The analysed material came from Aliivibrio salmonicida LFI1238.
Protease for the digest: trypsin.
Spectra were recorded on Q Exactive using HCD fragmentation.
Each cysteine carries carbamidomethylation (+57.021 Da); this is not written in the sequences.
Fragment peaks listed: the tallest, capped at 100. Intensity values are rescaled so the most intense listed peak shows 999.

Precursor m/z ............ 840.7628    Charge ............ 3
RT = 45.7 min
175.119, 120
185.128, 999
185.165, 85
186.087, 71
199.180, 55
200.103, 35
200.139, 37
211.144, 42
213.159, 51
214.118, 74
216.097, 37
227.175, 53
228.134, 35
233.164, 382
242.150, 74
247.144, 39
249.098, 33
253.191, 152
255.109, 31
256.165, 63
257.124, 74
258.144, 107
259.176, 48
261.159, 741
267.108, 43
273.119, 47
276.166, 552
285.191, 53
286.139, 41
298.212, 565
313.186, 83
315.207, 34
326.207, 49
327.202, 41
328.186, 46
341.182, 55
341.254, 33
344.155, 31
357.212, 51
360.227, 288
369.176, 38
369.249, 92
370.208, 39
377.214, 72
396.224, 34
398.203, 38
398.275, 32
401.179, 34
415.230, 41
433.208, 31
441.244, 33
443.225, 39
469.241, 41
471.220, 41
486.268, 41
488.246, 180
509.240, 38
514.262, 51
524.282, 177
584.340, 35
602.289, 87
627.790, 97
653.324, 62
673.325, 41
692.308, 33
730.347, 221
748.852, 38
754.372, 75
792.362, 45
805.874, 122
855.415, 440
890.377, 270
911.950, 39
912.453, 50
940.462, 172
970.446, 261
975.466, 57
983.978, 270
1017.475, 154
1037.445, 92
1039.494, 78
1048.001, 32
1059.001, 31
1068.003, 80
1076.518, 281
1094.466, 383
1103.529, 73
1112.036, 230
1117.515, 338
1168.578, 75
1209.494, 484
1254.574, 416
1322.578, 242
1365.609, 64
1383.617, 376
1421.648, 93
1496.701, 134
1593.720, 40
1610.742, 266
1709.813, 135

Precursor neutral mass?
The neutral mass is 2519.267 Da, from (m/z − 1.00728) × 3.

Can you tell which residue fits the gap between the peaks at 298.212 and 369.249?
Gap 71.037: alanine (A), residue mass 71.037.

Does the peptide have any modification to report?
None.

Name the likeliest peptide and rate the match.
ALLAGQSGIVNIEHFDTTEFTTR - 99%

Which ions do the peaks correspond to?
ion	m/z
b2	185.128
b3	298.212
y2	276.166
y7	855.415
y10	1254.574
y11	1383.617
y9	1117.515
y19^2+	1076.518
y17^2+	983.978
y13	1610.742
y8	970.446
y20^2+	1112.036
y4	524.282
y16^2+	940.462
y14	1709.813
y12	1496.701
y13^2+	805.874
y1	175.119
int SGI	258.144
y10^2+	627.790
b4	369.249
int IV-CO	185.165
y19-NH3^2+	1068.003
y18-NH3^2+	1039.494
y6	754.372
y21^2+	1168.578
int VN	214.118
int AGQ	257.124
int LAG	242.150
y20-NH3^2+	1103.529
y3	377.214
int GQ	186.087
y11-H2O	1365.609
y5	653.324
y17-NH3^2+	975.466
int LL-CO	199.180
int LL	227.175
int SGIV	357.212
int IV	213.159
y15^2+ isotope	912.453
int GQS	273.119
int EH	267.108
int IVN	327.202
y13-NH3	1593.720
y15^2+	911.950
int LAGQ	370.208
y6-NH3^2+	369.176
y12^2+	748.852
int NI-CO	200.139
int QS	216.097
int NI	228.134
a4	341.254
int EH-H2O	249.098
y11^2+	692.308
y18^2+	1048.001
int AGQS	344.155
int GQS-H2O	255.109
Looks chimeric with: LFVIDGFCGANPDTR (2+), giving b2 261.159, b3 360.227, y4 488.246, y5 602.289, y6 673.325, y7 730.347, y8 890.377, y9 1037.445, y10 1094.466, y11 1209.494, y12 1322.578, y13 1421.648